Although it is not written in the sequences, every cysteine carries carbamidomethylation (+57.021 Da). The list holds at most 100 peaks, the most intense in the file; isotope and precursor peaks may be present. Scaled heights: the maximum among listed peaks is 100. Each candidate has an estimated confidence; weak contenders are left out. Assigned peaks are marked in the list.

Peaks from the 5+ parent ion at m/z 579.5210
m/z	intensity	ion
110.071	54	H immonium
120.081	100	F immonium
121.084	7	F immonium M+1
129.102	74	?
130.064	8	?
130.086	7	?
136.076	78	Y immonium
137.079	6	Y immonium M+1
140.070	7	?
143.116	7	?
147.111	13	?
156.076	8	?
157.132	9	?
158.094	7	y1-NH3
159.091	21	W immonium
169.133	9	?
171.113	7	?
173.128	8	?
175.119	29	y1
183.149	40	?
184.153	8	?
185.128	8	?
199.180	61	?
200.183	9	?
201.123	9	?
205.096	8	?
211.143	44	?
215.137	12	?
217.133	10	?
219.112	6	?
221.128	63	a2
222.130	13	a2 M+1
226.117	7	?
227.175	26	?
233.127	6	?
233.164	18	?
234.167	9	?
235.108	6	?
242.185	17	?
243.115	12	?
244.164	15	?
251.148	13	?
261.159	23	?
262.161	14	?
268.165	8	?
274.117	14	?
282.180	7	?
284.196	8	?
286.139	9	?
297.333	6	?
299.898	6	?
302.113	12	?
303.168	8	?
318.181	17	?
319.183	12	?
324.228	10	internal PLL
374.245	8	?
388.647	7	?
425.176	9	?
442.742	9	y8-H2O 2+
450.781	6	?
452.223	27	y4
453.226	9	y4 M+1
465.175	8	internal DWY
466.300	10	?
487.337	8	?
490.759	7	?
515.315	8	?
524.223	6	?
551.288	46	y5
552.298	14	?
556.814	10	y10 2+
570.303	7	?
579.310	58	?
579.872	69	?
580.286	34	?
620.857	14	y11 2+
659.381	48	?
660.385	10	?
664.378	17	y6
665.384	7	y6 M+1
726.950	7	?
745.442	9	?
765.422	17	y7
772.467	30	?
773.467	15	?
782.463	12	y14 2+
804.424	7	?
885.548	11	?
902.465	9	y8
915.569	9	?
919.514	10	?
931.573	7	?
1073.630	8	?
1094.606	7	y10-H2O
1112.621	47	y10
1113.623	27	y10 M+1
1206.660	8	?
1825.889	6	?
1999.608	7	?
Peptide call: TFDWYLKNVYPLLKPLHTIVGYGR (very likely, 90%)
Chemical formula: C141H209N33O33
Monoisotopic mass: 2892.5691 Da
Precursor error: -0.2 ppm
Matched intensity: 38%
Cleavages seen: 9 of 23
Neutral mass: 2892.569 Da

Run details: Sample conditions: run type: standard. The peptide ions were fragmented by HCD. Sample: chemically synthesised peptides.